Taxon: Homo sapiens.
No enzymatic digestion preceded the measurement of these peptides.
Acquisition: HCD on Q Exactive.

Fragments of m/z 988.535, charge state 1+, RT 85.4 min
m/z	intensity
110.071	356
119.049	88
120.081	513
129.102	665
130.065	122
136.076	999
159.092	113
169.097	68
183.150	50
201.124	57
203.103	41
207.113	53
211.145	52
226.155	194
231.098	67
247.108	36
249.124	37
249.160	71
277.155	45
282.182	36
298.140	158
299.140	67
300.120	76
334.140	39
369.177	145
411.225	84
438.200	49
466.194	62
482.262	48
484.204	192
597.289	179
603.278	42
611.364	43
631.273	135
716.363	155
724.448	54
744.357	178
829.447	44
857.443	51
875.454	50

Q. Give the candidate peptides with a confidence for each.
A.
  IPAEADFLL - 0.99

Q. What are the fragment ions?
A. {"120.081": "imm(F)", "183.150": "a2", "211.145": "b2", "282.182": "b3", "298.140": "int PAE", "334.140": "int ADF", "369.177": "int PAEA", "411.225": "b4", "482.262": "b5", "484.204": "int PAEAD", "597.289": "b6", "631.273": "int PAEADF", "716.363": "a7", "744.357": "b7", "829.447": "a8", "857.443": "b8", "875.454": "y8"}

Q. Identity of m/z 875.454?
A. m/z 875.454 is due to y8, that is, the last 8 residues (PAEADFLL), charge 1+.